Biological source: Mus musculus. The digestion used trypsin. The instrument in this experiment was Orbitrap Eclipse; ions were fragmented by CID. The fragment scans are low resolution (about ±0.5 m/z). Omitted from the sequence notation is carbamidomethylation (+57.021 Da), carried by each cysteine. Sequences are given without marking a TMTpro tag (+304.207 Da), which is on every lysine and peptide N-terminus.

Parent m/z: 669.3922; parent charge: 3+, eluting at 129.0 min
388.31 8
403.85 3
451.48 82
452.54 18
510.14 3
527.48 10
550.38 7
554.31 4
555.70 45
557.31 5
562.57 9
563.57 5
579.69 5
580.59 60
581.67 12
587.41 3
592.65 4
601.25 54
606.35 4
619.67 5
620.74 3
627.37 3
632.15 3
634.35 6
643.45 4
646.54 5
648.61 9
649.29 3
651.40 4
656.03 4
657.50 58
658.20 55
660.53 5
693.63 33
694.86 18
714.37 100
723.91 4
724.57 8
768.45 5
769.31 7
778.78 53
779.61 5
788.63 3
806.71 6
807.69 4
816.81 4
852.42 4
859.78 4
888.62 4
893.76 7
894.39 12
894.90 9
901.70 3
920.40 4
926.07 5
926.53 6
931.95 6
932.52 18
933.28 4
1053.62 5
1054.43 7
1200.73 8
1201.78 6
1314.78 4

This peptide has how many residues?
11 residues in total.

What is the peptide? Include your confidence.
ILQAYCFILEK
Est. probability: 99%

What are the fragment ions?
451.48 is y1+, 580.59 is y2+, 693.63 is y3+, 806.71 is y4+, 893.76 is b5+, 1053.62 is b6+, 527.48 is b6++, 1200.73 is b7+, 601.25 is b7++, 657.50 is b8++, 714.37 is b9++, 778.78 is b10++, 562.57 is y2-H2O+, 788.63 is y4-H2O+, 648.61 is b8-H2O++, 452.54 is y1+ M+1, 581.67 is y2+ M+1, 1201.78 is b7+ M+1

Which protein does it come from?
Retinaldehyde-binding protein 1 (Rlbp1, Q9Z275), residues 176 to 186.

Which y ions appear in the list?
y1, y2, y3 and y4.

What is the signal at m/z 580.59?
Peak at m/z 580.59, assigned y2+: the last 2 residues (EK), charge 1+.

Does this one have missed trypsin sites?
Count: 0.